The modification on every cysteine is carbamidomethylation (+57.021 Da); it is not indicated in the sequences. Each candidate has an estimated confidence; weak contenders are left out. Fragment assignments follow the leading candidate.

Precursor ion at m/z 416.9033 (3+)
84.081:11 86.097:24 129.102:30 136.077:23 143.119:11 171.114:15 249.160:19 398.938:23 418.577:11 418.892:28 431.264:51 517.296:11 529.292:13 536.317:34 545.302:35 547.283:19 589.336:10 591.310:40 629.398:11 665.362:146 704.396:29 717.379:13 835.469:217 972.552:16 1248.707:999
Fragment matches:
- K-NH3 immonium, 84.081
- L/I immonium, 86.097
- Y immonium, 136.077
- a2, 249.160
- y4, 431.264
- y5, 545.302
- b5, 591.310
- b6, 704.396
- y9, 972.552
Assignment: YLKGELNAKVN
Est. probability: 0.90
PTMs: none | Chemical formula: C56H93N15O17 | Calculated mass: 1247.6874 Da | Mass error: +0.5 ppm | Matched intensity: 13% | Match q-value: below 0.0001

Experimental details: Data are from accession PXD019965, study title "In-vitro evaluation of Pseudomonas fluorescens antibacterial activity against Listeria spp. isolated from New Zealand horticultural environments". Sampled organism(s): Pseudomonas fluorescens. Enzymatic digestion was performed using trypsin. Run on TripleTOF 6600.